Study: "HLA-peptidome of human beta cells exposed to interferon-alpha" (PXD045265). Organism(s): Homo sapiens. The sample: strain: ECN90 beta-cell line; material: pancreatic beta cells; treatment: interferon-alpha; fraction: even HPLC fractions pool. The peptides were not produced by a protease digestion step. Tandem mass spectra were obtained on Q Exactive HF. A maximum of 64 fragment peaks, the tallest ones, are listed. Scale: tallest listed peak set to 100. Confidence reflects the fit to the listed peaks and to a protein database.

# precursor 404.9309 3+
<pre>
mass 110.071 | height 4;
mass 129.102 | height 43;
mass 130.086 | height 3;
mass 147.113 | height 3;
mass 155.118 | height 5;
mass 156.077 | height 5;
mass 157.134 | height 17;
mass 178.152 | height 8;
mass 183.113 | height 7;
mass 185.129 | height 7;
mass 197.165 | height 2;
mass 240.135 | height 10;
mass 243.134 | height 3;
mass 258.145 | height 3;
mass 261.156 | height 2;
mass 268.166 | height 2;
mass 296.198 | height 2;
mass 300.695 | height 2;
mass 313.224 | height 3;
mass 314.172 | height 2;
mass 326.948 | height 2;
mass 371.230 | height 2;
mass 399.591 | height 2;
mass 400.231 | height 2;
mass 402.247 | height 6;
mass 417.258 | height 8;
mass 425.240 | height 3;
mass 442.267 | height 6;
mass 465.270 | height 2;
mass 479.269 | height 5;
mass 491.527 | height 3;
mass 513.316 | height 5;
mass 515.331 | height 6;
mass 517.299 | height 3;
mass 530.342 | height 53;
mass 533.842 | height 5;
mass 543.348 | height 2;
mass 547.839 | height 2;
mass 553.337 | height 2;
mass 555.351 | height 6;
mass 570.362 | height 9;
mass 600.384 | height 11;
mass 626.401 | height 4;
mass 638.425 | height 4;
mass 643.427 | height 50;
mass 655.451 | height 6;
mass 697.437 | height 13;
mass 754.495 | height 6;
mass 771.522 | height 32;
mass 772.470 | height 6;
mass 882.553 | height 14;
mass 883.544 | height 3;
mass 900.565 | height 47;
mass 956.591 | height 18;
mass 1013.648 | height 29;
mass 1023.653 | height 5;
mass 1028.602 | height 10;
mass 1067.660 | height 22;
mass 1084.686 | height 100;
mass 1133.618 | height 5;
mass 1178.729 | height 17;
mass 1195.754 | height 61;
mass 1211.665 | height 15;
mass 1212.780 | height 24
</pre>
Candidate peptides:
1. KAIEKILRNK	very strong, 99%
Modifications: none
Elemental formula: C54H101N17O14
Precursor error: -0.4 ppm
Matched intensity: 69%
Organism: Homo sapiens
Residues the ladder does not order: none
Peak labels: 129.102 -> y(1)-H2O, 130.086 -> y(1)-NH3, 147.113 -> y(1), 157.134 -> internal AI-CO, 183.113 -> b(2)-NH3, 185.129 -> internal AI, 240.135 -> internal EK-H2O, 243.134 -> internal IE, 258.145 -> internal EK, 261.156 -> y(2), 296.198 -> b(3)-NH3, 313.224 -> b(3), 314.172 -> internal AIE, 371.230 -> internal IEK, 400.231 -> y(3)-NH3, 417.258 -> y(3), 425.240 -> b(4)-NH3, 442.267 -> b(4), 513.316 -> y(4)-NH3, 530.342 -> y(4), 533.842 -> b(9) 2+, 553.337 -> b(5)-NH3, 570.362 -> b(5), 626.401 -> y(5)-NH3, 643.427 -> y(5), 754.495 -> y(6)-NH3, 771.522 -> y(6), 882.553 -> y(7)-H2O, 883.544 -> y(7)-NH3, 900.565 -> y(7), 1013.648 -> y(8), 1067.660 -> y(9)-NH3, 1084.686 -> y(9), 1212.780 -> precursor